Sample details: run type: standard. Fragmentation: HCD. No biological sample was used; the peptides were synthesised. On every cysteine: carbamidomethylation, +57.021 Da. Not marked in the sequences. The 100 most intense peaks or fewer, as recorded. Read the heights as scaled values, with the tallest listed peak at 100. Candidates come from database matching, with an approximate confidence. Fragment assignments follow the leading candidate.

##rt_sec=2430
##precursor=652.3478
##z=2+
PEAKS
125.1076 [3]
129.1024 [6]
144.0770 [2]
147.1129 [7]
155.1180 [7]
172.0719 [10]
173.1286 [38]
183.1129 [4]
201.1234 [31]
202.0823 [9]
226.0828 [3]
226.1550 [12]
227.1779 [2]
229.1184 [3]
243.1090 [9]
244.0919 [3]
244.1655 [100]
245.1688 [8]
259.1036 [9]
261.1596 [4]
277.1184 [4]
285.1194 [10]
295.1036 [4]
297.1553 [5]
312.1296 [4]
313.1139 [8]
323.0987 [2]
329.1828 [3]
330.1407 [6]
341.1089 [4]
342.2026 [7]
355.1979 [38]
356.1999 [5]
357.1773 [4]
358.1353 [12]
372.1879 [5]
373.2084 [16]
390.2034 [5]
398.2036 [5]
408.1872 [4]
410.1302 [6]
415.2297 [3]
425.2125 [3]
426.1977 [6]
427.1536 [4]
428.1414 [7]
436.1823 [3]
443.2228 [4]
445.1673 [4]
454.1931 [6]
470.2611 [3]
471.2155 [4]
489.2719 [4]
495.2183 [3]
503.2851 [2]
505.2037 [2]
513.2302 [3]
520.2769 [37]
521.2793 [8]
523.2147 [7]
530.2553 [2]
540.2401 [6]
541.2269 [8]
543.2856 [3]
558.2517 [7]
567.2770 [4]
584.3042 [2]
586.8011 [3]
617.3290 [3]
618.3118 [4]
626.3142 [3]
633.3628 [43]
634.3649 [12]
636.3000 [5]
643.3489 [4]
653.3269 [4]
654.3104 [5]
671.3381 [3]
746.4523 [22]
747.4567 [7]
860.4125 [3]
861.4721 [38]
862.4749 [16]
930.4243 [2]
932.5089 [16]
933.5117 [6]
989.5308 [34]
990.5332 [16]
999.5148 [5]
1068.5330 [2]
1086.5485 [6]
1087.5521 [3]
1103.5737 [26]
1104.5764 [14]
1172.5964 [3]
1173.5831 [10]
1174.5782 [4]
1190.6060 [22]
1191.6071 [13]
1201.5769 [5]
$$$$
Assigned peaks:
147.11: y1+
244.17: y2+
373.21: y3+
520.28: y4+
633.36: y5+
746.45: y6+
861.47: y7+
932.51: y8+
989.53: y9+
1103.57: y10+
1190.61: y11+
201.12: b2+
372.19: b4+
443.22: b5+
558.25: b6+
671.34: b7+
129.10: y1-H2O+
226.16: y2-H2O+
355.20: y3-H2O+
1086.55: y10-NH3+
543.29: y10-H2O++
1172.60: y11-H2O+
1173.58: y11-NH3+
586.80: y11-H2O++
183.11: b2-H2O+
297.16: b3-H2O+
425.21: b5-H2O+
426.20: b5-NH3+
540.24: b6-H2O+
541.23: b6-NH3+
654.31: b7-NH3+
173.13: a2+
415.23: a5+
530.26: a6+
643.35: precursor-H2O++
144.08: int NG-CO
172.07: int NG
202.08: int SN
229.12: int DI
243.11: int NGA
244.09: int GAD
259.10: int SNG
261.16: int LF
277.12: int FE
330.14: int SNGA
342.20: int DIL
357.18: int GADI
358.14: int NGAD
390.20: int LFE
489.27: int DILF
503.29: int ILFE
245.17: y2+ 13C
356.20: y3-H2O+ 13C
521.28: y4+ 13C
634.36: y5+ 13C
747.46: y6+ 13C
862.47: y7+ 13C
933.51: y8+ 13C
990.53: y9+ 13C
1087.55: y10-NH3+ 13C
1104.58: y10+ 13C
1174.58: y11-NH3+ 13C
1191.61: y11+ 13C
Best match: LSNGADILFEPK
Probability: 99%
Competing matches: none in contention
PTMs: none
Chemical formula: C59H94N14O19
Precursor mass error: -0.7 ppm
Intensity explained: 83%
Observed mass: 1302.681 Da